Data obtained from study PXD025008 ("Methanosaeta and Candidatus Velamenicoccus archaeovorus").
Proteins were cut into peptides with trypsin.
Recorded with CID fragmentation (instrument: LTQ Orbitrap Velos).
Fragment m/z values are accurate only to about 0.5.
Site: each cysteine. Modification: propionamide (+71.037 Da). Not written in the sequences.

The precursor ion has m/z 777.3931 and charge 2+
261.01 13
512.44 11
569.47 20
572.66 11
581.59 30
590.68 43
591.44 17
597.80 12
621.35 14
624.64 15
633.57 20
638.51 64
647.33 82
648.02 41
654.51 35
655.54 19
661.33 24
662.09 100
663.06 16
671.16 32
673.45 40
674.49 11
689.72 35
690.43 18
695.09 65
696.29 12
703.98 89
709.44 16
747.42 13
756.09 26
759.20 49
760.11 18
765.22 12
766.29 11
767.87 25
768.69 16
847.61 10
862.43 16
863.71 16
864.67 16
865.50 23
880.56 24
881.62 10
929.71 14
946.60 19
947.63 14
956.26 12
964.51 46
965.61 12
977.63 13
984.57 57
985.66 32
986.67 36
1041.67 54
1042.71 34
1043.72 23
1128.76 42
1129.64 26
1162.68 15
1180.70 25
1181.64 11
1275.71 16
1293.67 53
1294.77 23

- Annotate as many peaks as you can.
  590.68 -> y5; 689.72 -> y6; 581.59 -> b6; 638.51 -> b7; 709.44 -> b8; 865.50 -> b10; 964.51 -> b11; 1180.70 -> b13; 1293.67 -> b14; 847.61 -> b10-H2O; 946.60 -> b11-H2O; 1162.68 -> b13-H2O; 1275.71 -> b14-H2O; 947.63 -> b11-H2O iso1; 965.61 -> b11 iso1; 1181.64 -> b13 iso1; 1294.77 -> b14 iso1

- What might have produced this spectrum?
  * EGGHTVGAGVVSEIIE	99%

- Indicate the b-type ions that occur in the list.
  b6, b7, b8, b10, b11, b13 and b14.

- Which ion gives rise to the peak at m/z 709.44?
  m/z 709.44 = b8; the first 8 residues (EGGHTVGA), charge 1+.

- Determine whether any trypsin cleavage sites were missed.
  No missed sites.

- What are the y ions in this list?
  y5 and y6.